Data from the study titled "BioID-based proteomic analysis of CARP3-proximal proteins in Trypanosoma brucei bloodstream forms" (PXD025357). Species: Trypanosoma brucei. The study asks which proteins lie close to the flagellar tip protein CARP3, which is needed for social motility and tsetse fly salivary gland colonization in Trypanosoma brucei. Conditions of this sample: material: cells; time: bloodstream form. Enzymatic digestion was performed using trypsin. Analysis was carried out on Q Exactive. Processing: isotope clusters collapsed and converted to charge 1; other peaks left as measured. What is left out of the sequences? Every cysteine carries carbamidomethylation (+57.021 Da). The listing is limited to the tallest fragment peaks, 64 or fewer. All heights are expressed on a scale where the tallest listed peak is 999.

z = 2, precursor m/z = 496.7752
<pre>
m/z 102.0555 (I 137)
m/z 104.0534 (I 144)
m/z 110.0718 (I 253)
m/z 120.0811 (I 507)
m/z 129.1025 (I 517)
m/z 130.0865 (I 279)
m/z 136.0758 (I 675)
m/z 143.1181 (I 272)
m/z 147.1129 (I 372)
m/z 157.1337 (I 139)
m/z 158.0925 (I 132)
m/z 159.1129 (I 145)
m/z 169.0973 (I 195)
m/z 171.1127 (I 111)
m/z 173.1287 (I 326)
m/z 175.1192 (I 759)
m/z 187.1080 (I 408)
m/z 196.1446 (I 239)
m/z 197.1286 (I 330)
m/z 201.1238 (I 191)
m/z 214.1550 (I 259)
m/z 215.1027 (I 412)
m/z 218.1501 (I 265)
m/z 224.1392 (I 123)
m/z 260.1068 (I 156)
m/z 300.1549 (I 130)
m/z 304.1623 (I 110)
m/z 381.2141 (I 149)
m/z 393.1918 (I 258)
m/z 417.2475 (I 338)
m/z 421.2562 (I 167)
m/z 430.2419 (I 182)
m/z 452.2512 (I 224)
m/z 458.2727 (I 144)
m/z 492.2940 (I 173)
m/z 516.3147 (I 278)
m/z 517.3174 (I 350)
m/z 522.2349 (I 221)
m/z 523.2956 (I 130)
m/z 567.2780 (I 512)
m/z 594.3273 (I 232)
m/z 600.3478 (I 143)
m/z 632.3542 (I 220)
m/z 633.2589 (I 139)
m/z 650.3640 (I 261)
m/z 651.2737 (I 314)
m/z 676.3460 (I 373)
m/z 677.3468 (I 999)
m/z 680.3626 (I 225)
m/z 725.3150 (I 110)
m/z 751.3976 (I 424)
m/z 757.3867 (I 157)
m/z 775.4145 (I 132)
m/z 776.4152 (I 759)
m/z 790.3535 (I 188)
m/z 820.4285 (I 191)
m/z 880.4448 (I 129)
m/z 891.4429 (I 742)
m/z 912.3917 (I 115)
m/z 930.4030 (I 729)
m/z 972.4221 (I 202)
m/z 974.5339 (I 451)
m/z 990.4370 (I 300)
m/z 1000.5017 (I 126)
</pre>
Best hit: QLALDAYAK
Probability correct: 0.99
Modified residues: none; Elemental formula: C45H73N11O14; Theoretical neutral mass: 991.5338 Da; Mass error: +2.0 ppm; Bonds covered: 7 of 8; Protein: 14-3-3-like protein, putative (Tb11.01.1290, Q383X6); Protein positions: 170-178; Taxon: Trypanosoma brucei; Order taken from the database: Q1-L2
Assigned peaks: 129.1025 y1-H2O | 130.0865 y1-NH3 | 136.0758 imm. Y | 147.1129 y1 | 201.1238 y2-NH3 | 214.1550 a2 | 218.1501 y2 | 224.1392 b2-H2O | 300.1549 int(ALD) | 381.2141 y3 | 452.2512 y4 | 567.2780 y5 | 594.3273 b6-H2O | 680.3626 y6 | 751.3976 y7 | 757.3867 b7-H2O